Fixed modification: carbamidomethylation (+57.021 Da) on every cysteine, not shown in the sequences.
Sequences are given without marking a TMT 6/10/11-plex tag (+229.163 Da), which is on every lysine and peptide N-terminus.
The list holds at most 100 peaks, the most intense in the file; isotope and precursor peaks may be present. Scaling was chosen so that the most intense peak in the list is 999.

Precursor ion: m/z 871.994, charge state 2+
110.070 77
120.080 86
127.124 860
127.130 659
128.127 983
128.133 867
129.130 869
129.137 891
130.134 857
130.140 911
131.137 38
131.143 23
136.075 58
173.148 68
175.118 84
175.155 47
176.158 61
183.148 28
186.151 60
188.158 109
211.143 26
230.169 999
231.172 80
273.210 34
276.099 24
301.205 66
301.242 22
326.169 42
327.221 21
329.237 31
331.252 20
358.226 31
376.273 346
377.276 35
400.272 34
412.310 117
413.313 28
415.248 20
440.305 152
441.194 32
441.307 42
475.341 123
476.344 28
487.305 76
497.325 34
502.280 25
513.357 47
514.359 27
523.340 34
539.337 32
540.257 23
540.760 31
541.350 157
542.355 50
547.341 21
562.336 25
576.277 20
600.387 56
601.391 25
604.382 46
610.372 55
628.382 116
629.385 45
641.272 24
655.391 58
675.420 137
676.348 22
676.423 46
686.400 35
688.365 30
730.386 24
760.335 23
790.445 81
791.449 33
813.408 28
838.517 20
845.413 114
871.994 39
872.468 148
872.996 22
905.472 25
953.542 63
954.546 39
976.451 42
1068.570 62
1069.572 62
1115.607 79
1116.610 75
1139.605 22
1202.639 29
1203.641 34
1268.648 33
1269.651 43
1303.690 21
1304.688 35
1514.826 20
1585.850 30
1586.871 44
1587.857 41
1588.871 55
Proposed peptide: PLTSPLDDAEVK, probability 99%
Formula: C72[13C]8H133N15[15N]2O25 | Cleavages seen: 10 of 11 | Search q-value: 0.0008 | Order taken from the database: P5-L6
Fragment ions:
376.27 → y1 +K
475.34 → y2 +V
604.38 → y3 +E
675.42 → y4 +A
790.45 → y5 +D
905.47 → y6 +D
1115.61 → y8 +PL
1202.64 → y9 +S
1303.69 → y10 +T
327.22 → b1 +P
440.31 → b2 +L
541.35 → b3 +T
628.38 → b4 +S
838.52 → b6 +PL
953.54 → b7 +D
1068.57 → b8 +D
1139.61 → b9 +A
1268.65 → b10 +E
523.34 → b3-18
610.37 → b4-18
412.31 → a2
513.36 → a3
600.39 → a4
871.99 → precursor^2
326.17 → internal PLD
441.19 → internal PLDD
641.27 → internal PLDDAE
230.17 → whole tag
127.12 → tag reporter
127.13 → tag reporter
128.13 → tag reporter
128.13 → tag reporter
129.13 → tag reporter
129.14 → tag reporter
130.13 → tag reporter
130.14 → tag reporter
131.14 → tag reporter
131.14 → tag reporter
231.17 → whole tag M+1
377.28 → y1 M+1
413.31 → a2 M+1
441.31 → b2 M+1
476.34 → y2 M+1
514.36 → a3 M+1
542.36 → b3 M+1
601.39 → a4 M+1
629.39 → b4 M+1
676.42 → y4 M+1
791.45 → y5 M+1
954.55 → b7 M+1
1069.57 → b8 M+1
1116.61 → y8 M+1
1203.64 → y9 M+1
1269.65 → b10 M+1

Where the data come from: Digestion protease: trypsin. Fragmentation method: HCD.